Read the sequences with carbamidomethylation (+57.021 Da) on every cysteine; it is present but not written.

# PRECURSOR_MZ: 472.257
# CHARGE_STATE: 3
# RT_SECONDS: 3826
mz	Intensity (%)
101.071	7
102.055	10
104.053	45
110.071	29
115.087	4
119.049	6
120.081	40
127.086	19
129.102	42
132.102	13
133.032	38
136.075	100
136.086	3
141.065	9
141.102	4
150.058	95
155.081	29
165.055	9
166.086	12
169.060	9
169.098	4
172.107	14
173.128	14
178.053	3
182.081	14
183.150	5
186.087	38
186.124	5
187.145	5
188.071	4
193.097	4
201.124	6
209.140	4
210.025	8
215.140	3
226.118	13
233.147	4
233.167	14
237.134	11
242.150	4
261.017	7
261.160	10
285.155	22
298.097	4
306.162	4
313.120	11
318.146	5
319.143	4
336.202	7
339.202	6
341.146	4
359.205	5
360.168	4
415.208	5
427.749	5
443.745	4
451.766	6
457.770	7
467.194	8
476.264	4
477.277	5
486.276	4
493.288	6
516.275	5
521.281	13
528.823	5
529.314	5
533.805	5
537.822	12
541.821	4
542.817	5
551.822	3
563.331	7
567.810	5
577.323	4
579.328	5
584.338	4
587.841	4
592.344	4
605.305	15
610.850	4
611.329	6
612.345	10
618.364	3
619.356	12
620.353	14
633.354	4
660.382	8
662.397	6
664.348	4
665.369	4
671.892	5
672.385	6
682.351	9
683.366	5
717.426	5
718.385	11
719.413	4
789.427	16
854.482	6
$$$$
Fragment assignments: 150.06 y1, 313.12 y2, 467.19 y4, 516.28 y9++, 186.09 b2, 285.16 b3, 521.28 b5, 620.35 b6, 551.82 b11++, 633.35 b12++, 169.06 b2-NH3, 542.82 b11-H2O++, 493.29 a5, 318.15 int. PGY, 336.20 int. VVH, 104.05 M immonium, 110.07 H immonium, 136.08 Y immonium
Top candidate: ANVVHVKSLPGYM
Conf.: 99%
Competing matches: -
PTMs: none | Chemical formula: C64H103N17O17S | Calculated mass: 1413.7439 Da | Intensity explained: 38% | Backbone bonds with an ion: 8 of 12 | Specificity: one end was not made by the enzyme

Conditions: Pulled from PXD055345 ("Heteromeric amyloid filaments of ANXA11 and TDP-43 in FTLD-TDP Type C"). Sample organism: Homo sapiens. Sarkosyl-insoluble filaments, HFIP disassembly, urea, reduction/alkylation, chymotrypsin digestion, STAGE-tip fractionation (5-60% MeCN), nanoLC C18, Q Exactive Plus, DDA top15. Recorded for this sample: material: prefrontal cortex, sarkosyl-insoluble filament extract; clinical group: FTLD-TDP type C; extract: sarkosyl-insoluble, chymotrypsin digest; fraction: 4. Digest: chymotrypsin. Instrument and fragmentation method: Q Exactive Plus, HCD.